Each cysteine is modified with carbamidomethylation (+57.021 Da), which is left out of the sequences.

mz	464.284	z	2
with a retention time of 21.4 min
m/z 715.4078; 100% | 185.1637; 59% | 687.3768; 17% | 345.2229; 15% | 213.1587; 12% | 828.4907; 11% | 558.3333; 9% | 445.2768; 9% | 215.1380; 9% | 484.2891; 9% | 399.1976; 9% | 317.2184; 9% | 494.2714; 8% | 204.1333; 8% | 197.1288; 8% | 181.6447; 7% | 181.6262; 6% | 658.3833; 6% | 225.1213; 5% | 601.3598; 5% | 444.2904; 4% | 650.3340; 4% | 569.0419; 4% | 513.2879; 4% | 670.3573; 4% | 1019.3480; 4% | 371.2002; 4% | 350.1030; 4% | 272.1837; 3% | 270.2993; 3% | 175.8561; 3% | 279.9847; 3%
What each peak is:
185.1637,a2+
204.1333,y2+
213.1587,b2+
317.2184,y3+
445.2768,y5+
601.3598,y7+
658.3833,y8+
715.4078,y9+
828.4907,y10+
Best match: VIGGGVGAIGK [99%]
Modifications: none | Theoretical neutral mass: 926.5549 Da | Cleavages seen: 7 of 10 | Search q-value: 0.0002 | Organism: Saccharomyces cerevisiae | Measured neutral mass: 926.553 Da

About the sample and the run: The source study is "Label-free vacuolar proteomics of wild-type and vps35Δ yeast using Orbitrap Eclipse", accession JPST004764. The sample originates from Saccharomyces cerevisiae. Experimental condition: strain: BY4741; material: isolated vacuoles; genotype: vps35 deletion; time: stationary phase. Cleaved with trypsin. The mass spectrometer used was Orbitrap Eclipse, with HCD as the fragmentation method.